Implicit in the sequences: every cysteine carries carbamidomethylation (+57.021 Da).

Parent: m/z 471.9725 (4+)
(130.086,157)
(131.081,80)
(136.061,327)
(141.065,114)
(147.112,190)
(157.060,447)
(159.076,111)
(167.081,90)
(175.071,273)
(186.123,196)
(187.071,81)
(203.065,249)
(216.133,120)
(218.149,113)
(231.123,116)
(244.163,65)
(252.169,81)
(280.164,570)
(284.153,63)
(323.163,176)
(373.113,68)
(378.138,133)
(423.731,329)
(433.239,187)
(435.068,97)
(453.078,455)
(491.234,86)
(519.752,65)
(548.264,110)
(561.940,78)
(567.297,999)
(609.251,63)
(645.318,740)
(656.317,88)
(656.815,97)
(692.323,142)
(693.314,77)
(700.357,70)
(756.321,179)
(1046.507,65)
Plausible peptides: {"SDGEGKHQGESKPDSQAK": "90%"}
Molecular formula: C75H121N25O32 | Monoisotopic mass: 1883.8609 Da | Precursor error: -0.0 ppm | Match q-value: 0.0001 | Observed mass: 1883.861 Da | Stretches of unproven order: S1-D2, G3-K6, H7-Q8, G9-K12, S15-Q16
Fragment matches:
147.112,y1
218.149,y2
433.239,y4
548.264,y5
645.318,y6
323.163,y6++
1046.507,y10
656.317,y12++
203.065,b2
130.086,y1-NH3
175.071,a2
656.815,y12++ M+1

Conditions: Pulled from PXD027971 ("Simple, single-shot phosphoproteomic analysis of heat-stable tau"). The study's record names Macaca mulatta and Rattus norvegicus. Proteins were subjected to digestion with trypsin. Acquisition was done on Q Exactive.